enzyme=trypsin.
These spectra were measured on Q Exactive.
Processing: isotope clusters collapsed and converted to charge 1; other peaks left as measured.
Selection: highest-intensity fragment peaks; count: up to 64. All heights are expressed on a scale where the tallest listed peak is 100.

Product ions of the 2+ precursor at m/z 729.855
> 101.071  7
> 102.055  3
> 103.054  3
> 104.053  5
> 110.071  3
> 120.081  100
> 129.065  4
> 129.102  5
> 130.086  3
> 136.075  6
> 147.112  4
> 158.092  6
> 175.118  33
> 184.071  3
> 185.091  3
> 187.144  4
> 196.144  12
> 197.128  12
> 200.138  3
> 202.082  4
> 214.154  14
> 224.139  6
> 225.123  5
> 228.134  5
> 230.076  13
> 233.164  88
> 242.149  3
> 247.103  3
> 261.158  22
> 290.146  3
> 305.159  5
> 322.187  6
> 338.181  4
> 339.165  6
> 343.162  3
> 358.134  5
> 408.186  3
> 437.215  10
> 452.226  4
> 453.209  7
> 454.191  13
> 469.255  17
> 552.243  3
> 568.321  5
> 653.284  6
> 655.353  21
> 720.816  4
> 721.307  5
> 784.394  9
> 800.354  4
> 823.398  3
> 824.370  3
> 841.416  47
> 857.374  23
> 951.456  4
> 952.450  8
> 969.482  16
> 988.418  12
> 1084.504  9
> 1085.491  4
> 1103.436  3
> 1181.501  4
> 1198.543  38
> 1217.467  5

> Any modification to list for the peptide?
No, nothing to report.

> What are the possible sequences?
FINDQGESVFFR 0.99

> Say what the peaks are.
Imm-Q (101.07), Imm-E (102.06), Imm-F (120.08), y1-NH3 (158.09), y1 (175.12), internal IN-CO (200.14), internal ND-CO (202.08), internal IN (228.13), internal ND (230.08), a2 (233.16), b2 (261.16), y2-NH3 (305.16), y2 (322.19), internal IND (343.16), internal NDQ (358.13), y3-NH3 (452.23), y3 (469.26), y4 (568.32), y5 (655.35), y6 (784.39), y7-H2O (823.40), y7 (841.42), y8-H2O (951.46), y8-NH3 (952.45), y8 (969.48), y9 (1084.50), y10 (1198.54)

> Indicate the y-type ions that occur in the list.
y1, y2, y3, y4, y5, y6, y7, y8, y9 and y10.

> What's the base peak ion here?
The signal at m/z 120.081 corresponds to Imm-F, namely the immonium ion of phenylalanine.

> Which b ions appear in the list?
b2.

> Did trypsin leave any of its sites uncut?
No.